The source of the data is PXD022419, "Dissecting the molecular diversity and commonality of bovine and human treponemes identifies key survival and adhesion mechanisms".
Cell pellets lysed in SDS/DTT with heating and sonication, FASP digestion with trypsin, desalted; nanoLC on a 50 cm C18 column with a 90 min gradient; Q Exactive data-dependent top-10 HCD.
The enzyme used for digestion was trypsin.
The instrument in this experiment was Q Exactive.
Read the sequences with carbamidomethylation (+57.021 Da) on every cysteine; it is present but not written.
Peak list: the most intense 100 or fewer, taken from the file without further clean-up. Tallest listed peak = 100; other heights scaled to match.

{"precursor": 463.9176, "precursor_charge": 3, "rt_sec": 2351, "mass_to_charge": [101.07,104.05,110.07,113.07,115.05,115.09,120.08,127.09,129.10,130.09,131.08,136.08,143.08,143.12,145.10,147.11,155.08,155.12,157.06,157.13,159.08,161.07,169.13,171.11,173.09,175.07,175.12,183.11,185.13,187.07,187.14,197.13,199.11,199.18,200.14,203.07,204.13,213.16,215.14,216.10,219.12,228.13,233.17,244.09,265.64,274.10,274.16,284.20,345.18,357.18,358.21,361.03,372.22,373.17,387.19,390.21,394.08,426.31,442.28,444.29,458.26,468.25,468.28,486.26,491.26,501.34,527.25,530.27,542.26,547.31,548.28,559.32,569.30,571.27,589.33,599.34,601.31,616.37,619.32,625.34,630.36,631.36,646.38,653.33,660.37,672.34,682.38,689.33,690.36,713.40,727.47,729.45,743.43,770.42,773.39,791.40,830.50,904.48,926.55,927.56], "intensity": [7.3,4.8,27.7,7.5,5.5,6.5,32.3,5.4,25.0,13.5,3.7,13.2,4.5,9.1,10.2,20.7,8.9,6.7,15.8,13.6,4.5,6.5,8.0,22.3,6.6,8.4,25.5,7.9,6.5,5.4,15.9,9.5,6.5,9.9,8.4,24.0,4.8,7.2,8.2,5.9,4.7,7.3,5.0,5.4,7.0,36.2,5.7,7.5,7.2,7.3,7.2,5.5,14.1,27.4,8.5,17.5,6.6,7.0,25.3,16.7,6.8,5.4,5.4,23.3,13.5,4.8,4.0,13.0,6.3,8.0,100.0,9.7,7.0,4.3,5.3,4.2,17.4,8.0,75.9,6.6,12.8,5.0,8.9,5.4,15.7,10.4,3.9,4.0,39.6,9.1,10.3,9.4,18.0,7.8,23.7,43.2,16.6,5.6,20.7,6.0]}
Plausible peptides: {"SDAVLITAAGTSQR": "confident, 99%"}
Error: +3.6 ppm; Intensity explained: 53%; Bond coverage: 11 of 13; Source protein: 2-C-methyl-D-erythritol 4-phosphate cytidylyltransferase (FUT82_12315, A0A0B7GS23); Protein positions: 2-15; Stretches of unproven order: S1-D2, S12-Q13
Identified fragments: imm Q at 101.07 | AA-CO internal at 115.09 | GT-CO internal at 131.08 | AA internal at 143.08 | AV-CO internal at 143.12 | TA-CO internal at 145.10 | TA-H2O internal at 155.08 | GT internal at 159.08 | AV internal at 171.11 | TA internal at 173.09 | a2 at 175.07 | y1 at 175.12 | DA internal at 187.07 | IT-CO internal at 187.14 | IT-H2O internal at 197.13 | b2 at 203.07 | VL internal at 213.16 | IT internal at 215.14 | SQ internal at 216.10 | y5-H2O++ at 265.64 | b3 at 274.10 | AVL internal at 284.20 | a4 at 345.18 | b4 at 373.17 | y3 at 390.21 | a5 at 458.26 | b5-H2O at 468.25 | b5 at 486.26 | y4 at 491.26 | y5-H2O at 530.27 | y5 at 548.28 | b6 at 599.34 | y6-H2O at 601.31 | y6 at 619.32 | y7-H2O at 672.34 | b7-H2O at 682.38 | y7 at 690.36 | y8-H2O at 773.39 | y8 at 791.40 | y9 at 904.48